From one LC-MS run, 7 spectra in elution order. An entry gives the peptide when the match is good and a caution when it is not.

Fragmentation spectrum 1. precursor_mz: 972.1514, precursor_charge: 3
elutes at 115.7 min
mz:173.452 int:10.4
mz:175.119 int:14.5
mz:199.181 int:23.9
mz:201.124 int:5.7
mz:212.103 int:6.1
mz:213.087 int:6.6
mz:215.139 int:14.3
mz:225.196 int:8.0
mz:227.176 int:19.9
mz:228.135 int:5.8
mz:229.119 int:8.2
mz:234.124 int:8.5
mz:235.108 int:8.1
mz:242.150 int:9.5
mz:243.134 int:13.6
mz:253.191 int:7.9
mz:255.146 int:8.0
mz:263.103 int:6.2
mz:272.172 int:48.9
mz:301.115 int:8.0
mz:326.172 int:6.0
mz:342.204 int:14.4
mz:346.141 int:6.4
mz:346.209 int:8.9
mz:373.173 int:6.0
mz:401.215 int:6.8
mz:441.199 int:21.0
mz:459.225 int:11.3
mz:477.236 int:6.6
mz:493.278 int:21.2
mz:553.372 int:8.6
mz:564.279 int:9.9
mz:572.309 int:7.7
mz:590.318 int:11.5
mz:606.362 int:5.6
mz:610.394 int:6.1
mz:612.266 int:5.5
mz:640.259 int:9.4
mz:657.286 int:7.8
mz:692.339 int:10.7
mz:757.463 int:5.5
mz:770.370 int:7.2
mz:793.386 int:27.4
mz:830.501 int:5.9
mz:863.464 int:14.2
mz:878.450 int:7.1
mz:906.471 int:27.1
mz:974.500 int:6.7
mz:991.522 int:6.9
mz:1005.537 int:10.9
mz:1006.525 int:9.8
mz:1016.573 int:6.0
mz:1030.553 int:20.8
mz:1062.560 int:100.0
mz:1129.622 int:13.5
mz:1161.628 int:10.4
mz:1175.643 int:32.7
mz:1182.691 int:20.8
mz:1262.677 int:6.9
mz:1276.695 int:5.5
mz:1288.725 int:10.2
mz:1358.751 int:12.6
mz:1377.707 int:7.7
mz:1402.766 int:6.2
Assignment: IIDFTLTNC(+57.02)SNSGIDTVGVLTQYEPR isolated at M+1, probability 0.95
Bonds covered: 15 of 25
Ion assignments:
- y9, 1062.560
- y2, 272.172
- y6, 793.386
- y7, 906.471
- a2, 199.181
- b2, 227.176
- y1, 175.119
- b3, 342.204
- int TL, 215.139
- b5, 590.318
- y8, 1005.537
- y5, 692.339
- y10, 1161.628
- y4, 564.279
- int ID, 229.119
- int DF-CO, 235.108
- y2-NH3, 255.146
- b5-H2O, 572.309
- y12, 1377.707
- y11, 1262.677
- y3, 401.215
- int IDFT, 477.236
- int DF, 263.103
- int SGID, 373.173
- int TV, 201.124

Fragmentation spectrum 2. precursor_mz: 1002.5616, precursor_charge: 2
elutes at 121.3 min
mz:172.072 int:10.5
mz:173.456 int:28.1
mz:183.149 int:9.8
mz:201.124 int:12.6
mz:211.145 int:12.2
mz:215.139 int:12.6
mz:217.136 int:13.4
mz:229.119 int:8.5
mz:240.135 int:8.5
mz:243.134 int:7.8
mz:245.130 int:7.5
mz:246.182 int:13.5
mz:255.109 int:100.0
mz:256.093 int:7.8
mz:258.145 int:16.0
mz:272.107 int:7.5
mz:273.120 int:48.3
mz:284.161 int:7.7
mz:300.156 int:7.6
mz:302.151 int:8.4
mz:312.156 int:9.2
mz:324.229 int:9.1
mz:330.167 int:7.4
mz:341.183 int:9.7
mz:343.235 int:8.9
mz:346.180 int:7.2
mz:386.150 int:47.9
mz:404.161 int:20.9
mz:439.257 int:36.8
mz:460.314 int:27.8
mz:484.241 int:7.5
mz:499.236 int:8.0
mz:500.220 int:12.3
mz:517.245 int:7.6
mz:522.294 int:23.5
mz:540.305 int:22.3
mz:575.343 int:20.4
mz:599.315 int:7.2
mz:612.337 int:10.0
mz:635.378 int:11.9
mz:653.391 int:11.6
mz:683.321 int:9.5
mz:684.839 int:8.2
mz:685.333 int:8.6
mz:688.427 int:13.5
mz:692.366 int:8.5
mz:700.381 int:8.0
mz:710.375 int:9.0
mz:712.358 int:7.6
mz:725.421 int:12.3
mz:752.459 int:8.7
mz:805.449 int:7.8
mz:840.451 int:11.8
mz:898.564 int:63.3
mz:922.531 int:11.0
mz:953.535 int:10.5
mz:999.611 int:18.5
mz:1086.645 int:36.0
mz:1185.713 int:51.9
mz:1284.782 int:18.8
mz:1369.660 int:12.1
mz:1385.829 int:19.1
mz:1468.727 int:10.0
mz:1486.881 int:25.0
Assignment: NGTMITTVVSTPLLDTIVK isolated at M+1, probability 0.99
Bonds covered: 14 of 18
Ion assignments:
- b3-H2O, 255.109
- y8, 898.564
- y11, 1185.713
- b3, 273.120
- b4-H2O, 386.150
- int PLLD, 439.257
- y10, 1086.645
- y4, 460.314
- y14, 1486.881
- int PLLDT, 540.305
- b4, 404.161
- y5, 575.343
- y13, 1385.829
- y12, 1284.782
- y9, 999.611
- y2, 246.182
- y6, 688.427
- int IT, 215.139
- int TV, 201.124
- b5-NH3, 500.220
- int PL, 211.145
- int PLLDTI, 653.391
- b2, 172.072
- int PL-CO, 183.149
- int LDT-H2O, 312.156
- int PLL, 324.229
- int LD, 229.119
- b5-H2O, 499.236
- b3-NH3, 256.093
- b5, 517.245
- int LDT, 330.167
- int TMI, 346.180

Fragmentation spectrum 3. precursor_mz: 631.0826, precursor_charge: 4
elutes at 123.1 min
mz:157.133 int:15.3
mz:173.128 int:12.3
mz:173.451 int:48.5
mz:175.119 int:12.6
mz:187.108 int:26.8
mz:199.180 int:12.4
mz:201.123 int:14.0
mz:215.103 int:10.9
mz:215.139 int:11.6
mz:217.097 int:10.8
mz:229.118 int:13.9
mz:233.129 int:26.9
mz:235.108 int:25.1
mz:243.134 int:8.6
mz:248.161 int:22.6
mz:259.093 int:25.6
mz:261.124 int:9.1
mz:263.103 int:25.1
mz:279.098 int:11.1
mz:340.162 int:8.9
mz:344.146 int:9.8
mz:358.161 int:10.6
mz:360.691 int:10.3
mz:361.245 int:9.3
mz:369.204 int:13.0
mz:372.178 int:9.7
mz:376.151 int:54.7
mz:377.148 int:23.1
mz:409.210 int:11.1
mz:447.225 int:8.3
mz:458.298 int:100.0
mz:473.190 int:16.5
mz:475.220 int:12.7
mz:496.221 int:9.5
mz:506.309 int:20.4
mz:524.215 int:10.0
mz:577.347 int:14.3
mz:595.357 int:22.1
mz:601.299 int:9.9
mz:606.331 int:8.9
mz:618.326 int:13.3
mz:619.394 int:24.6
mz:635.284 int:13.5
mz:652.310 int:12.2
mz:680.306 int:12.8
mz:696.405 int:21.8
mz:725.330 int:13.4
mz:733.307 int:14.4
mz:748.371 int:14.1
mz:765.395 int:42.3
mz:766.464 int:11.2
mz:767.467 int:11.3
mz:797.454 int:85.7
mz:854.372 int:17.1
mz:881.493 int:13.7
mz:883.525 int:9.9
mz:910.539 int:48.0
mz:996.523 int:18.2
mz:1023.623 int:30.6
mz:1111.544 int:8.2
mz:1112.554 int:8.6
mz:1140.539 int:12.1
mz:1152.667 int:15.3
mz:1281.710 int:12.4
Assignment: IKFDNFPYDVEELITTHPLTK isolated at M+1, probability 0.99
Bonds covered: 13 of 20
Ion assignments:
- y4, 458.298
- y7, 797.454
- int PYD, 376.151
- y8, 910.539
- b6, 765.395
- y9, 1023.623
- int FDN, 377.148
- y2, 248.161
- y5, 595.357
- y6, 696.405
- int DVEE, 473.190
- y10, 1152.667
- int PYDVEE, 733.307
- y5-H2O, 577.347
- b6-NH3, 748.371
- b5, 618.326
- int PYDV, 475.220
- y11, 1281.710
- b9, 1140.539
- int VEE, 358.161
- int FDNF, 524.215
- b5-NH3, 601.299
- int DVE, 344.146
- int EEL, 372.178
- y3, 361.245
- int TTH, 340.162

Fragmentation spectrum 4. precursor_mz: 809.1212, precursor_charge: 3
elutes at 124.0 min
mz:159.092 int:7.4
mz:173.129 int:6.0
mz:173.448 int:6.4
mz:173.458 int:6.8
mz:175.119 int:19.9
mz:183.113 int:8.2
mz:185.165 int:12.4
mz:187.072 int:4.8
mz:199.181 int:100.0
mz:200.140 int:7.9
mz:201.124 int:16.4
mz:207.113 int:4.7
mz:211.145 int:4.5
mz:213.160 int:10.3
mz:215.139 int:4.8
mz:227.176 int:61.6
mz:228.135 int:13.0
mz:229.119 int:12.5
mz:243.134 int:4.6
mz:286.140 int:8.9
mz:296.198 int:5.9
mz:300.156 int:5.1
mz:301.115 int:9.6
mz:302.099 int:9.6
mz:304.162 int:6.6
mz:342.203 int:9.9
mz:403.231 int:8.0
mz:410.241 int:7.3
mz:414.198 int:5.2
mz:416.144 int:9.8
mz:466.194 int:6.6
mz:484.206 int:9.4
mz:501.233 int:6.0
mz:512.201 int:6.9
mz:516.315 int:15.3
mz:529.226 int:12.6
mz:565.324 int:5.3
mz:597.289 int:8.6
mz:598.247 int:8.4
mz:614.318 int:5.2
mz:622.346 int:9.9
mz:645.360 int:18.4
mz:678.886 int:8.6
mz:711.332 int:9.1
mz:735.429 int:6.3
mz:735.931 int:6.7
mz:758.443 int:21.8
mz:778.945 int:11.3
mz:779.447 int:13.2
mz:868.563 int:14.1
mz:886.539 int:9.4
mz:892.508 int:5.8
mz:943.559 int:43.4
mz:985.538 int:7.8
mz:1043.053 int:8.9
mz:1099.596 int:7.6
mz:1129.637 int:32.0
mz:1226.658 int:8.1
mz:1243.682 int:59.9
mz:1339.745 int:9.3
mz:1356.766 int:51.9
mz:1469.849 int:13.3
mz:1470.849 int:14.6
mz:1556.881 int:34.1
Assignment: ILLDGENLSIINWGKLEIVER isolated at M+1, probability 0.99
Bonds covered: 17 of 20
Ion assignments:
- a2, 199.181
- b2, 227.176
- y10, 1243.682
- y11, 1356.766
- y8, 943.559
- y13, 1556.881
- y9, 1129.637
- y6, 758.443
- y1, 175.119
- y5, 645.360
- int LS, 201.124
- y4, 516.315
- y12 iso1, 1470.849
- y12, 1469.849
- y13++ iso1, 779.447
- int NL, 228.135
- int LD, 229.119
- int IV-CO, 185.165
- y13++, 778.945
- int IV, 213.160
- int LLD, 342.203
- y10++, 622.346
- int DGEN, 416.144
- int GEN, 301.115
- int DGE, 302.099
- y7, 886.539
- y11-NH3, 1339.745
- y18++, 1043.053
- int LDG, 286.140
- y11++, 678.886
- int LS-H2O, 183.113
- y10-NH3, 1226.658
- y3, 403.231
- int NL-CO, 200.140
- y17++, 985.538
- y19++, 1099.596
- immonium W, 159.092
- y12++ iso1, 735.931
- y2, 304.162
- y12++, 735.429
- int LS-CO, 173.129
- y15++, 892.508
- y9++, 565.324
- int GENL, 414.198
- int GE, 187.072
- int LE-CO, 215.139
- int LE, 243.134

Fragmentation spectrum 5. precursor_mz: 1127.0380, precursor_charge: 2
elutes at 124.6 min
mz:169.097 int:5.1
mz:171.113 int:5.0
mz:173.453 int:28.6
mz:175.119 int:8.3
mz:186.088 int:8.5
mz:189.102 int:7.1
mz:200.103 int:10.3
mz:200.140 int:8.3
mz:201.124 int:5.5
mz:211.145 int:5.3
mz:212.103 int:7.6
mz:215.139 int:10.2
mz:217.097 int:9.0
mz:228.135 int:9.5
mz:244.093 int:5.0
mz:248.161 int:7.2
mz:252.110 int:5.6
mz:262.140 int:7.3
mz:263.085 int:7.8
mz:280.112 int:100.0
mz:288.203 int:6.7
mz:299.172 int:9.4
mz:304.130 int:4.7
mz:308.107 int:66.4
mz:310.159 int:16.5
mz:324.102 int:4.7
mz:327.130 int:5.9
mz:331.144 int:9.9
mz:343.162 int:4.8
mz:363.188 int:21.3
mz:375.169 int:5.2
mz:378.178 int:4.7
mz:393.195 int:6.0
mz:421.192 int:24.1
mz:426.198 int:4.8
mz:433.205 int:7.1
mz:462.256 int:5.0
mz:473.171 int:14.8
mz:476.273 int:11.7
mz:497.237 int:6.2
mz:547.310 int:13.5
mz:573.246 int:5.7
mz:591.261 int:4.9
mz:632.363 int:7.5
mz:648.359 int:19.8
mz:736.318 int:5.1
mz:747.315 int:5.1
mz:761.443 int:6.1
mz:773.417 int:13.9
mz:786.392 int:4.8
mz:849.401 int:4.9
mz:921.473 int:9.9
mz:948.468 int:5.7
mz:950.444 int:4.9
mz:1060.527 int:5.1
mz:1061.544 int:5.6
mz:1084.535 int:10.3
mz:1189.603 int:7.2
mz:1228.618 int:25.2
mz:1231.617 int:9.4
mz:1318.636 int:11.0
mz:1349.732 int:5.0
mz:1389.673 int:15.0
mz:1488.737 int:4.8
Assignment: C(+57.02)FITN(+0.98)GAVASFYC(+57.02)ITAITDK, probability 0.70; else C(+57.02)FITNGAVASFYC(+57.02)ITAITDK isolated at M+1, probability 0.25
Ion assignments for the first candidate:
- a2, 280.112
- b2, 308.107
- b3, 421.192
- y3, 363.188
- y6, 648.359
- y12, 1389.673
- y5, 547.310
- y4, 476.273
- y11, 1318.636
- y9, 1084.535
- int IT, 215.139
- y8, 921.473
- int GAV, 228.135
- int GAVA, 299.172
- y2, 262.140
- y7, 761.443
- a3, 393.195
- int C(+57.02)IT, 375.169
- b7-H2O, 747.315
- int AV, 171.113
- int N(+0.98)GA, 244.093
- int N(+0.98)GAV, 343.162
- y13, 1488.737
- int YC(+57.02), 324.102

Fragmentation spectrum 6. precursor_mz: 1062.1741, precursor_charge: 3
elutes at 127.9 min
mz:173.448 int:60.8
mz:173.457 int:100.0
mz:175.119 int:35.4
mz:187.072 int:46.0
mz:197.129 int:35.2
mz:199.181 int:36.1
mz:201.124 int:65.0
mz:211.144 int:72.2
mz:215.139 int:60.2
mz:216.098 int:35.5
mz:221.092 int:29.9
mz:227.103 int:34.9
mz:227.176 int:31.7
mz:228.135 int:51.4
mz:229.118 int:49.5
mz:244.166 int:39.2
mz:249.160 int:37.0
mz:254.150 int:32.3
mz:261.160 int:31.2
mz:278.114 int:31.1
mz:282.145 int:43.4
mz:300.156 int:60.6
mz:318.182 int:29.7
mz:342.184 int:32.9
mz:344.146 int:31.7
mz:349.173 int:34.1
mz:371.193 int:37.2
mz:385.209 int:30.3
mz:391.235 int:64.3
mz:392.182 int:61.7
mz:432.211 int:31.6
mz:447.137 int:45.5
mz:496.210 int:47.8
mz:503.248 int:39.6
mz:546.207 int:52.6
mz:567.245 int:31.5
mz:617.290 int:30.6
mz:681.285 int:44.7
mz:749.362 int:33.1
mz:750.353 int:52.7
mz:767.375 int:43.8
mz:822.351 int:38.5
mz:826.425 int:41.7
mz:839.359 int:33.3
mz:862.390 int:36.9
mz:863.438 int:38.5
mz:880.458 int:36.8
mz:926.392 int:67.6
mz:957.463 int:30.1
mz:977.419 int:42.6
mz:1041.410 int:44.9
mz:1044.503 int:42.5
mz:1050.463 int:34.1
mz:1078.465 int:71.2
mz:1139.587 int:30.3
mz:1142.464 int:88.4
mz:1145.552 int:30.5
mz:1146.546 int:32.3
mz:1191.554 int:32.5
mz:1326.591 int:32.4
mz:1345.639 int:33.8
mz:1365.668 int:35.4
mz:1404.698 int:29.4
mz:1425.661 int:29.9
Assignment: AGYNTFLIN(+0.98)SEDVYIDLLTDSGTNAM(+15.99)SDK, probability 0.80; else AGYNTFLINSEDVYIDLLTDSGTNAM(+15.99)SDK isolated at M+1, probability 0.10
Ion assignments for the first candidate:
- y11, 1142.464
- y11-CH4SO, 1078.465
- y9, 926.392
- int YID, 392.182
- b7-NH3, 750.353
- y4, 496.210
- int N(+0.98)SED, 447.137
- y10, 1041.410
- y6, 681.285
- b7, 767.375
- y10-CH4SO, 977.419
- y5-CH4SO, 503.248
- b8-NH3, 863.438
- y9-CH4SO, 862.390
- b8, 880.458
- y3, 349.173
- y8, 839.359
- b7-H2O, 749.362
- y12-CH4SO, 1191.554
- b12, 1326.591
- int EDV, 344.146
- y4-CH4SO, 432.211
- y5, 567.245
- y6-CH4SO, 617.290
- b13, 1425.661

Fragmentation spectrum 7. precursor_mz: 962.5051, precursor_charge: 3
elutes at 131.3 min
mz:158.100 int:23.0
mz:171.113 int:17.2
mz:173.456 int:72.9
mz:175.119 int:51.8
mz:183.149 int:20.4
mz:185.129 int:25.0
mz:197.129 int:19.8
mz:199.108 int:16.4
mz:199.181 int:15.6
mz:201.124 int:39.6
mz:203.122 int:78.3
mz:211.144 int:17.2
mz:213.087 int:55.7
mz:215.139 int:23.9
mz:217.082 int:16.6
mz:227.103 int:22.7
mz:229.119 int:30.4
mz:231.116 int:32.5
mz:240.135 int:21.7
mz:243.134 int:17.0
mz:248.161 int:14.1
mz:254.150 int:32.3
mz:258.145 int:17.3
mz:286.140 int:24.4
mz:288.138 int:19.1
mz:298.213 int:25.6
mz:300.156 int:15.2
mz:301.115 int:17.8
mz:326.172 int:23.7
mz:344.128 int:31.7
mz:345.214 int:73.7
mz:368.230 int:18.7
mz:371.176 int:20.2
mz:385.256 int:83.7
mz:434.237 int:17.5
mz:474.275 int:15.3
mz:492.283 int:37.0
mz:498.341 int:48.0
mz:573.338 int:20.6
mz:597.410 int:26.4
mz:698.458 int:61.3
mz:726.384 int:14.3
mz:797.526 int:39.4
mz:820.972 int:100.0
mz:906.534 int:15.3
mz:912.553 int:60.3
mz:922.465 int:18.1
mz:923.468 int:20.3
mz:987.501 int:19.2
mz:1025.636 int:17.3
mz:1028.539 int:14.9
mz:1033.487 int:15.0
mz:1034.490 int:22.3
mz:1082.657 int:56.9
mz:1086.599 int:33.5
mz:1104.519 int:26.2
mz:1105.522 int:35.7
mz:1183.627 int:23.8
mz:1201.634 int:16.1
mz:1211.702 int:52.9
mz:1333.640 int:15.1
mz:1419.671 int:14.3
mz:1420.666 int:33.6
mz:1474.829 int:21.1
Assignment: IAILTDSASDLTPDM(+15.99)IEGLDVTVIPIR isolated at M+1, probability 0.45; else IAILTDSASDITPDM(+15.99)IEGLDVTVIPIR isolated at M+1, probability 0.45
Ion assignments for the first candidate:
- y3, 385.256
- y6, 698.458
- y8, 912.553
- y10, 1082.657
- y11, 1211.702
- y1, 175.119
- y4, 498.341
- y7, 797.526
- y5, 597.410
- b3, 298.213
- b2, 185.129
- int GLD, 286.140
- b12-H2O, 1183.627
- b10, 987.501
- y3-NH3, 368.230
- y9, 1025.636
- b12, 1201.634
- int IEG, 300.156

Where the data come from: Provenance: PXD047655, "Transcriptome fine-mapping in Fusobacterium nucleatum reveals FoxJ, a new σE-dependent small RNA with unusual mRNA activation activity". Source organism: Fusobacterium nucleatum subsp. nucleatum ATCC 23726. The sample: strain: ATCC 23726; material: cells; genome: NZ_CP028109.1. Digest: trypsin. Instrument = Orbitrap Fusion; fragmentation = HCD.